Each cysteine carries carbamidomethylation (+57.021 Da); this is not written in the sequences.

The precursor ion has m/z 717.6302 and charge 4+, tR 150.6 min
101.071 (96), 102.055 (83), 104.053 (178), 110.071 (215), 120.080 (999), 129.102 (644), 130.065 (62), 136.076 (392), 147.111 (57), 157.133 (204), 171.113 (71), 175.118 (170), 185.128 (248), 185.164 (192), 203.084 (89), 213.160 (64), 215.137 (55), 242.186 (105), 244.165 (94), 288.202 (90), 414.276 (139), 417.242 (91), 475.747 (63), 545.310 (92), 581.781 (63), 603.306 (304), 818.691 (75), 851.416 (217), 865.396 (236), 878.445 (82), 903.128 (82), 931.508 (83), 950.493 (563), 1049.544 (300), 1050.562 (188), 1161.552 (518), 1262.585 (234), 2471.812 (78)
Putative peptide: ALTGHLEEVVLAMLKTPAQFDADELR (very likely)
Modifications: none | Molecular formula: C127H207N33O40S | Calculated mass: 2866.4899 Da | Precursor mass error: +0.6 ppm | Share of listed intensity explained: 71% | Cleavages seen: 11 of 25 | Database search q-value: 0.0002 | From protein: Annexin A1 (Anxa1, P10107) | Order not fixed by the main ion series: A1-L2, T3-E8, L11-K15, P17-Q19, F20-D21, A22-D23
Peaks accounted for: 101.071 imm(Q); 102.055 imm(E); 104.053 imm(M); 110.071 imm(H); 120.080 imm(F); 157.133 a2; 175.118 y1; 185.128 b2; 185.164 VL-CO internal; 203.084 AM internal; 213.160 VL internal; 215.137 LT internal; 242.186 LK internal; 288.202 y2; 417.242 y3; 475.747 b9^2; 603.306 y5; 851.416 b8; 865.396 y7; 950.493 b9; 1049.544 b10; 1161.552 y10; 1262.585 y11

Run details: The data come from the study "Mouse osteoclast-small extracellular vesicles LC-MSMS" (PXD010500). Sampled organism(s): Mus musculus. The enzyme used for digestion was trypsin. The measurements were made on Q Exactive.